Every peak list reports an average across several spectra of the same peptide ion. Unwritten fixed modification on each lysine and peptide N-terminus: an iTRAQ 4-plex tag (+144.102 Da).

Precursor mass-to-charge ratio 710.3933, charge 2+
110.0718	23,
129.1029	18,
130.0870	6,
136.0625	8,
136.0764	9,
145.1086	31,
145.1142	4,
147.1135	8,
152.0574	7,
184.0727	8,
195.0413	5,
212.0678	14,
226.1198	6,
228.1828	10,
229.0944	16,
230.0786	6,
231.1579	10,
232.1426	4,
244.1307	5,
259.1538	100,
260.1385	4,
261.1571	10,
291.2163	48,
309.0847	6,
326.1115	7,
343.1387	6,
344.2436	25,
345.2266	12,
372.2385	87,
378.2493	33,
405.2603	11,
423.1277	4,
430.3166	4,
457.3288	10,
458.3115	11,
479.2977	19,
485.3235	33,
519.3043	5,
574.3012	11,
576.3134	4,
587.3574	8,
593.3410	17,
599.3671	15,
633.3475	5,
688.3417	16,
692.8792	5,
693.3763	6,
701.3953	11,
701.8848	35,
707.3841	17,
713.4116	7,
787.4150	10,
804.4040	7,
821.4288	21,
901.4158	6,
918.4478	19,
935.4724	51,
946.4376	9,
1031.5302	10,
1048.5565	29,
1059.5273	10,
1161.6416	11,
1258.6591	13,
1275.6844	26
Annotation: 145.1086 intact tag, 229.0944 internal NN, 231.1579 a1, 259.1538 b1, 291.2163 y1, 343.1387 internal NNN, 344.2436 a2, 372.2385 b2, 378.2493 y2, 457.3288 a3, 479.2977 y3, 485.3235 b3, 576.3134 y4-NH3, 593.3410 y4, 599.3671 b4, 701.3953 precursor-H2O++, 701.8848 precursor-NH3++, 707.3841 y5, 713.4116 b5, 804.4040 y6-NH3, 821.4288 y6, 918.4478 y7-NH3, 935.4724 y7, 1031.5302 y8-NH3, 1048.5565 y8, 1161.6416 y9
Candidate peptides:
* NIINNNNTSK (prob. 0.99)
Mods: only the fixed ones | Formula: C53[13C]6H102N18[15N]2O20 | Share of listed intensity explained: 67% | Order taken from the database: none

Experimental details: The origin of the sample is Plasmodium falciparum. Fragmentation mode: HCD.